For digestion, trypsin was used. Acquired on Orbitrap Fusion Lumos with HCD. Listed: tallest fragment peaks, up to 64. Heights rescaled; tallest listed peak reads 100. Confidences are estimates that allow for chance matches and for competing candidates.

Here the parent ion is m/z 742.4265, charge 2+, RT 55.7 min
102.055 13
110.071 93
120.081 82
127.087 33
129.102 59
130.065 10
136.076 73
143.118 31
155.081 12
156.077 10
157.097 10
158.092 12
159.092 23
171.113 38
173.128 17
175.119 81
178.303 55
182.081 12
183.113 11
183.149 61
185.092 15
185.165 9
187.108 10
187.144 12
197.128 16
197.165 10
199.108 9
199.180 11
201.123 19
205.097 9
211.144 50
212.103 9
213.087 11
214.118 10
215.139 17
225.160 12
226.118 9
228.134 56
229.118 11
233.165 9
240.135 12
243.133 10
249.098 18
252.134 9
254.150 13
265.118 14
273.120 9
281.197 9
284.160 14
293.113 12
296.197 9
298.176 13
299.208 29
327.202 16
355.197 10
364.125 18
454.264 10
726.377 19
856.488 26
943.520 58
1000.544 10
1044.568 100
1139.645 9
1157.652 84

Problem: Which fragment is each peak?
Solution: a2 = 143.118 | y1-NH3 = 158.092 | b2 = 171.113 | y1 = 175.119 | b3 = 228.134 | y2-NH3 = 273.120 | int SLP = 298.176 | a4 = 299.208 | b4 = 327.202 | int PLSG = 355.197 | int PLSGV = 454.264 | y7-NH3 = 726.377 | y8 = 856.488 | y9 = 943.520 | y10 = 1044.568 | y11-H2O = 1139.645 | y11 = 1157.652

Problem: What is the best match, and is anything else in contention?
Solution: GLGVLTSLPLSGVDR 0.99